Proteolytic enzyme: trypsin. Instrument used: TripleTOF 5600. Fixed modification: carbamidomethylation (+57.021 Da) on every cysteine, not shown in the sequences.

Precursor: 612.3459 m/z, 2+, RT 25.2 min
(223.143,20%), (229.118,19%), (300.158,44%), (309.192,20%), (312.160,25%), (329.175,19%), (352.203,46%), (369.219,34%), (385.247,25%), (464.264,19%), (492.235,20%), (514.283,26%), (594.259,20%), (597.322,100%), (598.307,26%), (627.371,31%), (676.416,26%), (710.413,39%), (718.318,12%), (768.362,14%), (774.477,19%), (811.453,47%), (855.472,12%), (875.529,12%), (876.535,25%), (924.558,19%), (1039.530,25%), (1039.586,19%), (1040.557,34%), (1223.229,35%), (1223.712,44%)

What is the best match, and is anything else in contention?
{"ALDITLPMPPR": "99%"}

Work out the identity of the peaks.
229.118: int(LD), 300.158: b3, 352.203: y3-NH3, 369.219: y3, 514.283: b5, 597.322: y5, 627.371: b6, 710.413: y6, 811.453: y7, 855.472: b8, 1039.586: y9